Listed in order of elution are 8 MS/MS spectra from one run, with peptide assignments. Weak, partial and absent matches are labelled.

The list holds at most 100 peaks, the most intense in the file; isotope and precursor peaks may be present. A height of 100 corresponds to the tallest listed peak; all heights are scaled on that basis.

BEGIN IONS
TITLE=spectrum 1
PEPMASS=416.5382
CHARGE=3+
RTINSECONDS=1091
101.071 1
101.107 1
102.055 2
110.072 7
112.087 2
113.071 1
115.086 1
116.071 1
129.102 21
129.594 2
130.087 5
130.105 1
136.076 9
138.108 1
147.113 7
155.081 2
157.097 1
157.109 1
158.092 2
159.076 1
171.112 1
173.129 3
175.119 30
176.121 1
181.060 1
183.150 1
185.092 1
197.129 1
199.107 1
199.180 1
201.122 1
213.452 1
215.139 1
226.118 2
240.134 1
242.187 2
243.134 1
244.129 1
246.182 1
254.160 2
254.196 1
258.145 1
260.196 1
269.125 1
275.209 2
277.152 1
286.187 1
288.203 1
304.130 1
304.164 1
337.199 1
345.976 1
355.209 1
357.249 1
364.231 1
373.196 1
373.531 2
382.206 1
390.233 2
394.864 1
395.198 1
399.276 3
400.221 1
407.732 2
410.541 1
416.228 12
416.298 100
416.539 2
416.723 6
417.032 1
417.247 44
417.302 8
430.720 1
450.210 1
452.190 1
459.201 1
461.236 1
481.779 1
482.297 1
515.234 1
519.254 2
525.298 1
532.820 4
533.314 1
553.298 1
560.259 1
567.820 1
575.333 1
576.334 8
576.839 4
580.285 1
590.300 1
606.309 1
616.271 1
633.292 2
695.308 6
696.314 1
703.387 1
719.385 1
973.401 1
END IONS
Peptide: RPTAN[Ammonia-loss]GDYDKK 0.70
Annotated peaks: K immonium = 101.107 | R-NH3 immonium = 112.087 | y1-H2O = 129.102 | y2-NH3++ = 129.594 | y1-NH3 = 130.087 | y1-H2O 13C = 130.105 | Y immonium = 136.076 | y2++ = 138.108 | y1 = 147.113 | b2 = 254.160 | y2 = 275.209 | y4++ = 277.152 | b3-H2O = 337.199 | b3 = 355.209 | y3 = 390.233 | prec+++ = 416.539 | y4 = 553.298 | b6 = 580.285 | b7 = 695.308 | b7 13C = 696.314 | b9 = 973.401

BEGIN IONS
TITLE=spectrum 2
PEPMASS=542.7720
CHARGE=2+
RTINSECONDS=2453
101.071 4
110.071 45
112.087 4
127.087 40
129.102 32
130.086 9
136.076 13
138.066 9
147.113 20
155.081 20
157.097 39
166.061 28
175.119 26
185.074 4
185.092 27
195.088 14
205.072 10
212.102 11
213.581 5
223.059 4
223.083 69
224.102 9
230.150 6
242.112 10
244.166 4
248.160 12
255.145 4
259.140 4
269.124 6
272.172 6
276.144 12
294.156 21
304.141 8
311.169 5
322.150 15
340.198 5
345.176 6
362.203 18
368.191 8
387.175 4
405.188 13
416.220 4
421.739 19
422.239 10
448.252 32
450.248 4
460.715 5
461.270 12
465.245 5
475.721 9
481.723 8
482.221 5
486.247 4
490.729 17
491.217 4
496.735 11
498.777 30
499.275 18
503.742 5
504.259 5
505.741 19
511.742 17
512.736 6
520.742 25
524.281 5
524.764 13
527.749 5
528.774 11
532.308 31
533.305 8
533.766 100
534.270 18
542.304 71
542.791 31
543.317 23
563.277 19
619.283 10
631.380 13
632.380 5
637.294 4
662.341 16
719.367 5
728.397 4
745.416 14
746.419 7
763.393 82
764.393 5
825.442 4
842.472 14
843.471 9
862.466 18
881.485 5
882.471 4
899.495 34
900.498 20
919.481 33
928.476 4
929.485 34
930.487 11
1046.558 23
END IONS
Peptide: [Formyl]-HGVTVDATTR 0.85
Chemical formula: C44H73N15O17
Taxon: Mus musculus
Annotated peaks: H immonium = 110.071 | R-NH3 immonium = 112.087 | internal GV-CO = 129.102 | a1 = 138.066 | internal GV = 157.097 | b1 = 166.061 | y1 = 175.119 | a2 = 195.088 | b2-H2O = 205.072 | b2 = 223.083 | y2-NH3 = 259.140 | a3 = 294.156 | b3-H2O = 304.141 | b3 = 322.150 | b8++ = 405.188 | y4 = 448.252 | b5-H2O = 504.259 | prec-H2O++ = 533.766 | prec-H2O++ 13C = 534.270 | y5 = 563.277 | b6-H2O = 619.283 | b6 = 637.294 | y6 = 662.341 | y7 = 763.393 | y7 13C = 764.393 | y8 = 862.466 | y9 = 919.481

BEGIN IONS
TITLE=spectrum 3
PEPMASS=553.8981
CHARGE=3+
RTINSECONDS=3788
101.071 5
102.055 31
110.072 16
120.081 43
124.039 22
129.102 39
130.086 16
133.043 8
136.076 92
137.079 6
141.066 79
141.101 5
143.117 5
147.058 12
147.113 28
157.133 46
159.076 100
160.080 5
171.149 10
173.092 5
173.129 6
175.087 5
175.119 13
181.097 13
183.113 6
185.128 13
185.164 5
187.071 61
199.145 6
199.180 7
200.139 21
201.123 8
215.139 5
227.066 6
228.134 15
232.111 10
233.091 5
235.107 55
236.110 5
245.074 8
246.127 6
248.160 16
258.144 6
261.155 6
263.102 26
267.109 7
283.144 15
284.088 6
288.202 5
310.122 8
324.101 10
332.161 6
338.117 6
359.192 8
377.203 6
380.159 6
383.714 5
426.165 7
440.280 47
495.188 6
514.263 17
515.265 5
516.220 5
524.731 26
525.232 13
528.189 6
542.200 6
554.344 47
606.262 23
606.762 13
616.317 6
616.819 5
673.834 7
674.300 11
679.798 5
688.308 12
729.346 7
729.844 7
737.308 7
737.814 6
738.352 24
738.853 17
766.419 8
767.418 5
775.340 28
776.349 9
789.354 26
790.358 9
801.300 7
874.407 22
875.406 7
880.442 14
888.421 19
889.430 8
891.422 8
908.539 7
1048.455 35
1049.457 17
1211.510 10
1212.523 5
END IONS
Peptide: GEDFYC[Propionamide]VTC[Carbamidomethyl]HETK 0.90
Chemical formula: C70H102N18O25S2
Taxon: Mus musculus
Annotated peaks: E immonium = 102.055 | H immonium = 110.072 | F immonium = 120.081 | y1-H2O = 129.102 | y1-NH3 = 130.086 | C(cam) immonium = 133.043 | Y immonium = 136.076 | Y immonium 13C = 137.079 | y1 = 147.113 | a2 = 159.076 | a2 13C = 160.080 | internal VT-CO = 173.129 | internal VT-H2O = 183.113 | b2 = 187.071 | internal VT = 201.123 | internal DF-CO = 235.107 | internal DF-CO 13C = 236.110 | y2 = 248.160 | internal DF = 263.102 | internal HE = 267.109 | b3-H2O = 284.088 | internal YC[Propionamide]-CO = 310.122 | internal YC[Propionamide] = 338.117 | y3-H2O = 359.192 | y3 = 377.203 | internal DFY = 426.165 | y4 = 514.263 | y4 13C = 515.265 | y8-NH3++ = 516.220 | y8++ = 524.731 | y8++ 13C = 525.232 | internal TC[Carbamidomethyl]HE = 528.189 | y9++ = 606.262 | y9++ 13C = 606.762 | y10++ = 679.798 | y11++ = 737.308 | y11++ 13C = 737.814 | y6 = 775.340 | y6 13C = 776.349 | y7 = 874.407 | y7 13C = 875.406 | y8 = 1048.455 | y8 13C = 1049.457 | y9 = 1211.510 | y9 13C = 1212.523

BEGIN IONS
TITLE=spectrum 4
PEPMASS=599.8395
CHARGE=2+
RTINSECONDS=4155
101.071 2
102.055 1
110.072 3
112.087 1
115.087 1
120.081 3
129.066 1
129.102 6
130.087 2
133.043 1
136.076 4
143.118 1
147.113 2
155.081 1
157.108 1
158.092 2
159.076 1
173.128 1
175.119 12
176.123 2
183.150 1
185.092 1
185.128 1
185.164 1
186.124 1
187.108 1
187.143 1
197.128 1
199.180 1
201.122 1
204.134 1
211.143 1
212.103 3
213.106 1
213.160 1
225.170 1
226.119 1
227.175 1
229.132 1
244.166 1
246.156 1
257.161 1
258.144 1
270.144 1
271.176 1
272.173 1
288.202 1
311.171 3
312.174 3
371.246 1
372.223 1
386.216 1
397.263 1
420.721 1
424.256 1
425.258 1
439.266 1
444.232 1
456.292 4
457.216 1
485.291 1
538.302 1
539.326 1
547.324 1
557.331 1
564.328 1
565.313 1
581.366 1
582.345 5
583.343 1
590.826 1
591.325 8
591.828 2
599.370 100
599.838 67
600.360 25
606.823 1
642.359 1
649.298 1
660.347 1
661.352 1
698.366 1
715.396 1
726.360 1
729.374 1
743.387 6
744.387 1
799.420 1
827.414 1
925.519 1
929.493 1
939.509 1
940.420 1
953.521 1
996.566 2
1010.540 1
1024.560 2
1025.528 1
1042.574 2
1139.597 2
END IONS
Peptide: RLC[Propionamide]LGEPLAR 0.90
Chemical formula: C51H91N17O14S
Taxon: Mus musculus
Annotated peaks: E immonium = 102.055 | R-NH3 immonium = 112.087 | y1-H2O = 157.108 | y1-NH3 = 158.092 | y1 = 175.119 | y1 13C = 176.123 | y2-NH3 = 229.132 | y2 = 246.156 | b7++ = 420.721 | y4-NH3 = 439.266 | b3 = 444.232 | y4 = 456.292 | b4 = 557.331 | prec-H2O++ = 590.826 | prec-NH3++ = 591.325 | prec-NH3++ 13C = 591.828 | prec++ = 599.838 | y6 = 642.359 | a6 = 715.396 | b6-NH3 = 726.360 | b6 = 743.387 | b6 13C = 744.387 | y8 = 929.493 | b8 = 953.521 | a9 = 996.566 | b9 = 1024.560 | y9-NH3 = 1025.528 | y9 = 1042.574

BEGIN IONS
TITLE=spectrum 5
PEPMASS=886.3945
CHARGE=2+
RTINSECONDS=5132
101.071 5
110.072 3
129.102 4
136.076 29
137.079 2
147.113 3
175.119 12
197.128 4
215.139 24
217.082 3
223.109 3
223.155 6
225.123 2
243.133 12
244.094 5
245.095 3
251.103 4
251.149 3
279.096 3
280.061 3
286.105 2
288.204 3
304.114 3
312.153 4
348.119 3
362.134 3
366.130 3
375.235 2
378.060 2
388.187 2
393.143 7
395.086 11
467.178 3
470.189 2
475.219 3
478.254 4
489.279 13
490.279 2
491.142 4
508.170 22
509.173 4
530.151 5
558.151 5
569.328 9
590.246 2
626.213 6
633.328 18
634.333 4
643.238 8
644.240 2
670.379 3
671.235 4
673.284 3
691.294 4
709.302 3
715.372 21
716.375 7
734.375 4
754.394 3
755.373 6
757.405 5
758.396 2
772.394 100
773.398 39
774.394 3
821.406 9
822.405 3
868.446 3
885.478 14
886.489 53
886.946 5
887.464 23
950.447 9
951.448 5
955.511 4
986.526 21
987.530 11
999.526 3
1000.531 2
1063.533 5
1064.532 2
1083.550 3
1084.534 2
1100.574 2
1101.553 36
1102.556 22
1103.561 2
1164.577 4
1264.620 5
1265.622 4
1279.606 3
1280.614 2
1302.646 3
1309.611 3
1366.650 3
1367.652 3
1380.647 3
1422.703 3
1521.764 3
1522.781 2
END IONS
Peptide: LC[Trioxidation]QDYDTIGPEGGSLR 0.90
Chemical formula: C72H114N20O30S
Taxon: Mus musculus
Annotated peaks: Q immonium = 101.071 | Y immonium = 136.076 | Y immonium 13C = 137.079 | y1 = 175.119 | internal TI-H2O = 197.128 | internal TI = 215.139 | internal DT = 217.082 | internal QD = 244.094 | internal DY-CO = 251.103 | internal DY = 279.096 | internal C[Trioxidation]Q = 280.061 | y2 = 288.204 | y3 = 375.235 | b3 = 393.143 | internal C[Trioxidation]QD = 395.086 | y5 = 489.279 | y5 13C = 490.279 | b4-NH3 = 491.142 | b4 = 508.170 | b4 13C = 509.173 | internal C[Trioxidation]QDY = 558.151 | a5 = 643.238 | a5 13C = 644.240 | b5 = 671.235 | y7 = 715.372 | y7 13C = 716.375 | y8-H2O = 754.394 | y8-NH3 = 755.373 | y8 = 772.394 | y8 13C = 773.398 | y9-NH3 = 868.446 | y10 = 986.526 | y10 13C = 987.530 | y11-H2O = 1083.550 | y11-NH3 = 1084.534 | y11 = 1101.553 | y11 13C = 1102.556 | y11 13C2 = 1103.561 | y12 = 1264.620 | y12 13C = 1265.622

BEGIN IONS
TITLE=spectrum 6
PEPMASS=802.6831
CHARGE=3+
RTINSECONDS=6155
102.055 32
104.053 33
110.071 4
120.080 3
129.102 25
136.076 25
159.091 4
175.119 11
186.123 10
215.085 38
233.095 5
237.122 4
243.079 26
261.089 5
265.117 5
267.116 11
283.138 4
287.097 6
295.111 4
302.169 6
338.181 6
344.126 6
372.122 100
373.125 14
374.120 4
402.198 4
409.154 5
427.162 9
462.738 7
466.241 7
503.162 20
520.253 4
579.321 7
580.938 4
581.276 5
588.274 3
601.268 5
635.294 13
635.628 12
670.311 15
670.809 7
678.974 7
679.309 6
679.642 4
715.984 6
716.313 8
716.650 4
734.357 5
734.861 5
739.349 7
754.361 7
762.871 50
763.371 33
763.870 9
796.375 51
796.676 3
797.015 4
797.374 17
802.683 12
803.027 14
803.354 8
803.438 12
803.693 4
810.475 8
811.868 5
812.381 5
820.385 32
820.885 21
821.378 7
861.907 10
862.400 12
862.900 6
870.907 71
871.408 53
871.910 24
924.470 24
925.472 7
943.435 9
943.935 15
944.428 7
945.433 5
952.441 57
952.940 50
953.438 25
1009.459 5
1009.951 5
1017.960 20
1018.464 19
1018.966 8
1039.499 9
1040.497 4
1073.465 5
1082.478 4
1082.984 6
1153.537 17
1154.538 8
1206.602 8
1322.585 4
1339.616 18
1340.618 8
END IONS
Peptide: C[Pyro-carbamidomethyl]VEMYTDGKWNDKGC[Carbamidomethyl]LQYR 0.75
Annotated peaks: E immonium = 102.055 | M immonium = 104.053 | Y immonium = 136.076 | W immonium = 159.091 | y1 = 175.119 | internal GK = 186.123 | a2 = 215.085 | internal EM-CO = 233.095 | internal YT-CO = 237.122 | b2 = 243.079 | internal EM = 261.089 | internal YT = 265.117 | internal MY-CO = 267.116 | internal MY = 295.111 | y2 = 338.181 | a3 = 344.126 | b3 = 372.122 | b3 13C = 373.125 | internal TDGK = 402.198 | y7++ = 462.738 | y3 = 466.241 | b4 = 503.162 | y8++ = 520.253 | y4 = 579.321 | y10++ = 670.311 | y10++ 13C = 670.809 | y16+++ = 678.974 | y16+++ 13C = 679.309 | y16+++ 13C2 = 679.642 | y11++ = 734.357 | y11++ 13C = 734.861 | y5 = 739.349 | y12-NH3++ = 754.361 | y12++ = 762.871 | y12++ 13C = 763.371 | y12++ 13C2 = 763.870 | y6 = 796.375 | prec-H2O+++ = 796.676 | prec-H2O+++ 13C = 797.015 | y6 13C = 797.374 | prec+++ = 802.683 | y13-NH3++ = 811.868 | y13++ = 820.385 | y13++ 13C = 820.885 | y14-H2O++ = 861.907 | y14-NH3++ = 862.400 | y14-NH3++ 13C = 862.900 | y14++ = 870.907 | y14++ 13C = 871.408 | y14++ 13C2 = 871.910 | y7 = 924.470 | y7 13C = 925.472 | y15-H2O++ = 943.435 | y15-H2O++ 13C = 943.935 | y15++ = 952.441 | y15++ 13C = 952.940 | y15++ 13C2 = 953.438 | y16++ = 1017.960 | y16++ 13C = 1018.464 | y16++ 13C2 = 1018.966 | y8 = 1039.499 | y8 13C = 1040.497 | y17-H2O++ = 1073.465 | y17++ = 1082.478 | y17++ 13C = 1082.984 | y9 = 1153.537 | y9 13C = 1154.538 | y10-NH3 = 1322.585 | y10 = 1339.616 | y10 13C = 1340.618

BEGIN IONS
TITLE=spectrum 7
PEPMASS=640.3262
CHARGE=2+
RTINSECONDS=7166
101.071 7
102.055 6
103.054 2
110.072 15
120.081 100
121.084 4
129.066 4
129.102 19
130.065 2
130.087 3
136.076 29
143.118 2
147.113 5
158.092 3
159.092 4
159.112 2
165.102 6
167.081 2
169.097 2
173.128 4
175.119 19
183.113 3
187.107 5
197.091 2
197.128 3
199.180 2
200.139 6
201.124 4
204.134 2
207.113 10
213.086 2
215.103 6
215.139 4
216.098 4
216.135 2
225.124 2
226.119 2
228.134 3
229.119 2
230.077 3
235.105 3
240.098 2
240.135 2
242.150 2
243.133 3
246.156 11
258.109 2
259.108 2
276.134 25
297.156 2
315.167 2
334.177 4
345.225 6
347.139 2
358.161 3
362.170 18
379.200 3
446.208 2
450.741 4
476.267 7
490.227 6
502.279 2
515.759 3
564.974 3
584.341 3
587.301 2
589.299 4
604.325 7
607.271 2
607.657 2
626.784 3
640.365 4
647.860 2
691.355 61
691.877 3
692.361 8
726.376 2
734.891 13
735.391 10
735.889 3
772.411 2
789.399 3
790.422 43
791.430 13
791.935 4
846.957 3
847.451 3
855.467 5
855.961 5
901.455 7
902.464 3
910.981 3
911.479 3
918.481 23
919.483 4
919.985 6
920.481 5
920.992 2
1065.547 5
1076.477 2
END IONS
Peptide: [Formyl]-SVFQVSQMVAR 0.90
Chemical formula: C55H90N16O17S
Taxon: Mus musculus
Annotated peaks: Q immonium = 101.071 | F immonium = 120.081 | F immonium 13C = 121.084 | y1-NH3 = 158.092 | y1 = 175.119 | a2 = 187.107 | b2-H2O = 197.091 | internal QV-CO = 200.139 | b2 = 215.103 | internal SQ = 216.098 | internal QV = 228.134 | y2 = 246.156 | internal FQ = 276.134 | internal QVS-H2O = 297.156 | internal QVS = 315.167 | a3 = 334.177 | y3 = 345.225 | internal SQM = 347.139 | b3 = 362.170 | internal VSQM = 446.208 | y8-H2O++ = 450.741 | y4 = 476.267 | b4 = 490.227 | y5-NH3 = 587.301 | b5 = 589.299 | y5 = 604.325 | y6 = 691.355 | y6 13C = 692.361 | y7-H2O = 772.411 | y7 = 790.422 | y7 13C = 791.430 | y8-NH3 = 901.455 | y8-NH3 13C = 902.464 | y8 = 918.481 | y8 13C = 919.483 | y8 13C2 = 920.481 | y9 = 1065.547

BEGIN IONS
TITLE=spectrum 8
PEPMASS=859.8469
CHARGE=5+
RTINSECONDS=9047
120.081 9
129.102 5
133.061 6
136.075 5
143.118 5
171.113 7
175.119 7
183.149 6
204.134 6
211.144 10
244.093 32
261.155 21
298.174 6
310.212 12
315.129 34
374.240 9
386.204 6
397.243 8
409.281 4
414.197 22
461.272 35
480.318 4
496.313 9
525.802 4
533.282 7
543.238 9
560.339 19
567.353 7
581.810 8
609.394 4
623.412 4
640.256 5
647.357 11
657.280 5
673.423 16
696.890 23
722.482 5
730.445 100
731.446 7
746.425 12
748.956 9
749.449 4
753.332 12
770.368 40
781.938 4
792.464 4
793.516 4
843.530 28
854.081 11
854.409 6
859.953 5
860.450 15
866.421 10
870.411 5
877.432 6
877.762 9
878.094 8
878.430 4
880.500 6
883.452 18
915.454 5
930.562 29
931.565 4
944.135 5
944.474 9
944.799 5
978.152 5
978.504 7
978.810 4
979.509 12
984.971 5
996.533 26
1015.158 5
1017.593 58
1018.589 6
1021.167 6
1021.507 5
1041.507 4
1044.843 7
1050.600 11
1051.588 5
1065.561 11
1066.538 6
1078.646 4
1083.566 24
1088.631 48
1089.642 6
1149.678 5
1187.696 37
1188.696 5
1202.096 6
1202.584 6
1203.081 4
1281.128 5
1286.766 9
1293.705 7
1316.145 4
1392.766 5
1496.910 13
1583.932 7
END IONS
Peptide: VFSKGTFLLGLAETSLAGVANHLLDC[Carbamidomethyl]FIYEDQIRPQDR isolated at M+1 0.85
Chemical formula: C193H301N51O58S
Taxon: Mus musculus
Annotated peaks: F immonium = 120.081 | Y immonium = 136.075 | y1 = 175.119 | b10++ = 525.802 | y13++ = 870.411 | y22+++ = 877.432 | y22+++ 13C = 877.762 | y22+++ 13C2 = 878.094 | y22+++ 13C3 = 878.430 | b8 = 880.500 | y24+++ = 944.135 | y24+++ 13C = 944.474 | b10 = 1050.600 | y19++ = 1202.096

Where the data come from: The specimen is from Mus musculus. Sample conditions: genotype: wild type; material: lung; extract: integral membrane fraction (carbonate-extracted); time: adult. The digestion used trypsin.